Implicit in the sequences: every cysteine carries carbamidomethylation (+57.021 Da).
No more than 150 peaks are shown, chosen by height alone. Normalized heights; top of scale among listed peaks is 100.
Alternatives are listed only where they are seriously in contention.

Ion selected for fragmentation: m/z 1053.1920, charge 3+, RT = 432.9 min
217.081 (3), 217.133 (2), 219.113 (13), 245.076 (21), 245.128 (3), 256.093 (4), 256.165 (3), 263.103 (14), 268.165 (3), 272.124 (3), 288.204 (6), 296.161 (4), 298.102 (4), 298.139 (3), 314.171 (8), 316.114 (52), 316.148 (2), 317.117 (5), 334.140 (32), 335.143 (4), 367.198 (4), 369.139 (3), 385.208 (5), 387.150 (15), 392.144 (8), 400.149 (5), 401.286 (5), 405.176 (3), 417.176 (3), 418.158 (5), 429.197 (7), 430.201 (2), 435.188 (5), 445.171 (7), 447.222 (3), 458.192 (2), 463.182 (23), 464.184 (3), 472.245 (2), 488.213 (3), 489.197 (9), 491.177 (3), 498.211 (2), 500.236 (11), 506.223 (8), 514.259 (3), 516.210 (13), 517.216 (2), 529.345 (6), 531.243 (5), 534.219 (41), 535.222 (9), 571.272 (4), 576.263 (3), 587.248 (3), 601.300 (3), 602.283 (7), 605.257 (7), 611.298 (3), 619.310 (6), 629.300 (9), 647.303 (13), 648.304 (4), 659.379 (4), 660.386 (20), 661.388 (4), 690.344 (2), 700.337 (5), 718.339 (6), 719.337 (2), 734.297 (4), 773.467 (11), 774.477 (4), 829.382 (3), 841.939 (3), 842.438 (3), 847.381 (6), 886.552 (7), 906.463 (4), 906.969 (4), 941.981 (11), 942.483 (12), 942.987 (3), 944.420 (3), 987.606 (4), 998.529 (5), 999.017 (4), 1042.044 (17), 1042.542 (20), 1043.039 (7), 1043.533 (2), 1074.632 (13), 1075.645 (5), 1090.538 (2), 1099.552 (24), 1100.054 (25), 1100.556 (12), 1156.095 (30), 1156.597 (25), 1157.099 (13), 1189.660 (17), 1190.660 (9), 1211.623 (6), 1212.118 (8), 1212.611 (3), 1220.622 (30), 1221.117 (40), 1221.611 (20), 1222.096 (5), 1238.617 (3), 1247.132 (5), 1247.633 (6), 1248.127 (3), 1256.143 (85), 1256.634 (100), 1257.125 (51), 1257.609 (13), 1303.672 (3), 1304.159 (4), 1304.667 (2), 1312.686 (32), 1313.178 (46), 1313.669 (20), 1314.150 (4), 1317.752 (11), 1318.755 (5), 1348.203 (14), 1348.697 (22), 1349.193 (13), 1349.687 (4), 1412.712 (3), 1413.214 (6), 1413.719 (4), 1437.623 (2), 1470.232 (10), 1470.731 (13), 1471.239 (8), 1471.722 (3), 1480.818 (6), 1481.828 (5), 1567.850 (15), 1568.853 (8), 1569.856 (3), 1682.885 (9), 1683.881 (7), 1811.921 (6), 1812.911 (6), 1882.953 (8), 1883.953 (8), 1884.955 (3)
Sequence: AFDEAIAELDSLAEDSYKDSTLIMQLLR - confident
Chemical formula: C138H221N33O49S; Calculated mass: 3156.5537 Da; Explained intensity: 89%; Backbone bonds with an ion: 25 of 27; Observed mass: 3156.554 Da
Interpreted peaks: 217.081 (internal DE-CO); 219.113 (b2); 245.076 (internal DE); 256.165 (internal AIA); 263.103 (internal FD); 288.204 (y2); 296.161 (internal EAI-H2O); 298.102 (internal DEA-H2O); 298.139 (internal LDS-H2O); 314.171 (internal EAI); 316.114 (internal DEA); 316.148 (internal LDS); 317.117 (internal DEA isotope); 334.140 (b3); 335.143 (b3 isotope); 385.208 (internal EAIA); 392.144 (internal FDE); 401.286 (y3); 429.197 (internal DEAI); 430.201 (internal DEAI isotope); 435.188 (a4); 445.171 (b4-H2O); 463.182 (b4); 464.184 (b4 isotope); 506.223 (a5); 516.210 (b5-H2O); 517.216 (b5-H2O isotope); 529.345 (y4); 534.219 (b5); 535.222 (b5 isotope); 619.310 (a6); 647.303 (b6); 648.304 (b6 isotope); 659.379 (y11++); 660.386 (y5); 661.388 (y5 isotope); 690.344 (a7); 700.337 (b7-H2O); 718.339 (b7); 719.337 (b7 isotope); 773.467 (y6); 774.477 (y6 isotope); 841.939 (y14++); 842.438 (y14++ isotope); 847.381 (b8); 886.552 (y7); 906.463 (y15++); 906.969 (y15++ isotope); 941.981 (y16++); 942.483 (y16++ isotope); 942.987 (y16++ 2nd isotope); 987.606 (y8); 998.529 (y17++); 1042.044 (y18++); 1042.542 (y18++ isotope); 1043.039 (y18++ 2nd isotope); 1043.533 (y18++ 3rd isotope); 1074.632 (y9); 1075.645 (y9 isotope); 1090.538 (y19-H2O++); 1099.552 (y19++); 1100.054 (y19++ isotope); 1100.556 (y19++ 2nd isotope); 1156.095 (y20++); 1156.597 (y20++ isotope); 1157.099 (y20++ 2nd isotope); 1189.660 (y10); 1190.660 (y10 isotope); 1211.623 (y21-H2O++); 1212.118 (y21-H2O++ isotope); 1212.611 (y21-H2O++ 2nd isotope); 1220.622 (y21++); 1221.117 (y21++ isotope); 1221.611 (y21++ 2nd isotope); 1247.132 (y22-H2O++); 1247.633 (y22-H2O++ isotope); 1248.127 (y22-H2O++ 2nd isotope); 1256.143 (y22++); 1256.634 (y22++ isotope); 1257.125 (y22++ 2nd isotope); 1257.609 (b12-H2O); 1303.672 (y23-H2O++); 1312.686 (y23++); 1313.178 (y23++ isotope); 1313.669 (y23++ 2nd isotope); 1317.752 (y11); 1318.755 (y11 isotope); 1348.203 (y24++); 1348.697 (y24++ isotope); 1349.193 (y24++ 2nd isotope); 1349.687 (y24++ 3rd isotope); 1412.712 (y25++); 1413.214 (y25++ isotope); 1413.719 (y25++ 2nd isotope); 1470.232 (y26++); 1470.731 (y26++ isotope); 1471.239 (y26++ 2nd isotope); 1480.818 (y12); 1481.828 (y12 isotope); 1567.850 (y13); 1568.853 (y13 isotope); 1569.856 (y13 2nd isotope); 1682.885 (y14); 1683.881 (y14 isotope); 1811.921 (y15); 1812.911 (y15 isotope); 1882.953 (y16); 1883.953 (y16 isotope); 1884.955 (y16 2nd isotope)

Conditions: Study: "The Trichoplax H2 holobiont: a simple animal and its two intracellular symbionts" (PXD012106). Sample source (organism): Trichoplax sp. H2. Conditions of this sample: material: whole animals. Enzyme: trypsin. Instrument: Q Exactive, HCD.